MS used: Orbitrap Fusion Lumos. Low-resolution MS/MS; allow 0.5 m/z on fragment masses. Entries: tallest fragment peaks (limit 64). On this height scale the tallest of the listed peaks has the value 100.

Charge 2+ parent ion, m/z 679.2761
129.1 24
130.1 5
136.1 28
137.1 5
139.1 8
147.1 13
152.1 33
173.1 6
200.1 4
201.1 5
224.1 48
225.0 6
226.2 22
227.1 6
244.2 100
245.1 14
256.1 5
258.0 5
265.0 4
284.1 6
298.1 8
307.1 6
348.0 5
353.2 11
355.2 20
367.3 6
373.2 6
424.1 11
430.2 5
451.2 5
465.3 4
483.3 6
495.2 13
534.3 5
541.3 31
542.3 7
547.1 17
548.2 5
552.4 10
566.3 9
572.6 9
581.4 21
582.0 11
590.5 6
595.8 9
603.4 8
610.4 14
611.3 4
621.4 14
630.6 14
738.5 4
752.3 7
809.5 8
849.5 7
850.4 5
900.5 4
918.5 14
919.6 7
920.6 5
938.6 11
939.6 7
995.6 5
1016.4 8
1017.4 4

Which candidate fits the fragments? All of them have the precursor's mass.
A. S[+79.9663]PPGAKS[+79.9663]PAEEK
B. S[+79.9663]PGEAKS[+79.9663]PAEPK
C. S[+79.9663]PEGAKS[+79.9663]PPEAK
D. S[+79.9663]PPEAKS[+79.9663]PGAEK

B, i.e. S[+79.9663]PGEAKS[+79.9663]PAEPK.

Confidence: secure, 99%
Matched peaks: 244.2: y2; 224.1: b3-H3PO4; 541.3: y5; 129.1: y1-H2O; 226.2: y2-H2O; 547.1: y11-H3PO4^2 or y10^2; 630.6: parent-H3PO4^2; 610.4: y6-H3PO4; 147.1: y1; 938.6: y9-H3PO4; 353.2: b4-H3PO4; 424.1: b5-H3PO4; 552.4: b6-H3PO4; 595.8: y11^2; 1016.4: b10-H3PO4; 809.5: y8-H3PO4; 542.3: y5 iso1; 939.6: y9-H3PO4 iso1; 373.2: y3; 995.6: y10-H3PO4; 451.2: b4; 611.3: y6-H3PO4 iso1; 738.5: y7-H3PO4; 265.0: b2; 1017.4: b10-H3PO4 iso1